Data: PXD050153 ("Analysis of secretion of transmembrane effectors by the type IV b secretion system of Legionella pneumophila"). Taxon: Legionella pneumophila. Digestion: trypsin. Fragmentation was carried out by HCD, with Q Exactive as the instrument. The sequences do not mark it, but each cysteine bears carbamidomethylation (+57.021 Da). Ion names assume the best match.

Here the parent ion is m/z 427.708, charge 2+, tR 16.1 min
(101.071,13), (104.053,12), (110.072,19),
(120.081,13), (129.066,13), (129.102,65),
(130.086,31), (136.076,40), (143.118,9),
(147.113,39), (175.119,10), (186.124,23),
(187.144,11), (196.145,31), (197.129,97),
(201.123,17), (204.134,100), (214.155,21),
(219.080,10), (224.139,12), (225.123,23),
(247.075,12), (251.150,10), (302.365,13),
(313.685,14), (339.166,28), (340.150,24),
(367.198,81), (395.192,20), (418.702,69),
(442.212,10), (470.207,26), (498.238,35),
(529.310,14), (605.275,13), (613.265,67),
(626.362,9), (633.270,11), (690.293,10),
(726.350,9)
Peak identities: 147.113 is y1 +K | 204.134 is y2 +G | 367.198 is y3 +Y | 498.238 is y4 +M | 613.265 is y5 +D | 726.350 is y6 +L | 129.102 is y1-H2O | 130.086 is y1-NH3 | 186.124 is y2-H2O | 224.139 is b2-H2O | 225.123 is b2-NH3 | 339.166 is b3-H2O | 340.150 is b3-NH3 | 470.207 is b4-H2O | 633.270 is b5-H2O | 690.293 is b6-H2O | 101.071 is a1 | 214.155 is a2 | 418.702 is prec-H2O(2+) | 219.080 is internal-DM-CO | 247.075 is internal-DM | 104.053 is immonium M | 136.076 is immonium Y
What it could be: {"QLDMYGK": "very strong"}
Formula: C37H59N9O12S
Intensity explained: 70%
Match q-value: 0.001
Precursor neutral mass: 853.401 Da
Residues the ladder does not order: none